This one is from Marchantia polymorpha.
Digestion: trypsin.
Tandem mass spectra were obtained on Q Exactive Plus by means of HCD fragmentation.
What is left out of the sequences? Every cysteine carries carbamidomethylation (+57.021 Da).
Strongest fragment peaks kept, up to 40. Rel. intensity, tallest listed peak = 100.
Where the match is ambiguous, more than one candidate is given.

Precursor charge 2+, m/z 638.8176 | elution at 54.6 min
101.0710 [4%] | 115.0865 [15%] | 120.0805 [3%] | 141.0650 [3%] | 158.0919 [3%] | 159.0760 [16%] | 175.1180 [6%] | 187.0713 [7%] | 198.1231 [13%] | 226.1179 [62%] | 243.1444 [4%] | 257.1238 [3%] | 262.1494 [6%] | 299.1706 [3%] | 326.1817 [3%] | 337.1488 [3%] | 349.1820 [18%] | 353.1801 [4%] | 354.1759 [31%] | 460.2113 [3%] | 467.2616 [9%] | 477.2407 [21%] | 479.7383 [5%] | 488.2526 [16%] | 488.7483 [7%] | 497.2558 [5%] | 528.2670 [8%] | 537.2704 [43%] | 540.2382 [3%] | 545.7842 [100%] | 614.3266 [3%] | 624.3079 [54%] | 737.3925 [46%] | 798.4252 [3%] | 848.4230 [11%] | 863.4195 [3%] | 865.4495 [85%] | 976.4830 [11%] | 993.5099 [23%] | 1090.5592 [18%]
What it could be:
#1 DAPQQLFQSSR (prob. 99%)
Theoretical neutral mass: 1275.6208 Da
Precursor mass error: -0.1 ppm
Bond coverage: 9 of 10
Precursor neutral mass: 1275.621 Da
Residues whose order the peaks leave open: D1-A2
Assigned peaks: immonium Q = 101.0710; immonium F = 120.0805; y1-NH3 = 158.0919; a2 = 159.0760; y1 = 175.1180; b2 = 187.0713; int PQ-CO = 198.1231; int PQ = 226.1179; int QQ = 257.1238; y2 = 262.1494; y3 = 349.1820; int PQQ = 354.1759; y4-NH3 = 460.2113; int PQQL = 467.2616; y4 = 477.2407; y8-H2O^2 = 488.2526; y8-NH3^2 = 488.7483; y8^2 = 497.2558; y9-NH3^2 = 537.2704; b5 = 540.2382; y9^2 = 545.7842; int PQQLF = 614.3266; y5 = 624.3079; y6 = 737.3925; y7-NH3 = 848.4230; y7 = 865.4495; y8-NH3 = 976.4830; y8 = 993.5099; y9 = 1090.5592